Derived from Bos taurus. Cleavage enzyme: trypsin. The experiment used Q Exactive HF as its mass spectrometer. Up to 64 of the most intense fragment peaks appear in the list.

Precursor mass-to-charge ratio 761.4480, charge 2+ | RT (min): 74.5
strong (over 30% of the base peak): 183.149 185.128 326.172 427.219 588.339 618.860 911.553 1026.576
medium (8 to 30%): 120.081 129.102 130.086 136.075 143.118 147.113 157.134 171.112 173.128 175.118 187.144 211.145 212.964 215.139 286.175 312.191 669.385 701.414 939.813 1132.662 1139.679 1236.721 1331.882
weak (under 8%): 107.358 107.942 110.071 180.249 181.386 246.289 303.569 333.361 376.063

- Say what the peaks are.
  147.11 (y1 +K), 588.34 (y6), 701.41 (y7 +L), 911.55 (y9 +PL), 1026.58 (y10 +D), 1139.68 (y11 +L), 1236.72 (y12 +P), 618.86 (y12 2+), 669.39 (y13 2+ +T), 185.13 (b2 +AI), 286.18 (b3 +T), 129.10 (y1-H2O), 130.09 (y1-NH3), 157.13 (a2), 183.15 (PL-CO internal), 187.14 (IT-CO internal), 211.15 (PL internal), 215.14 (IT internal), 312.19 (ITP internal), 326.17 (PLD internal), 427.22 (TPLD internal)

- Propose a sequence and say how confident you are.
  1. AITPLDPLLPSGSLK (prob. 0.99)

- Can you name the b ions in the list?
  b2 and b3.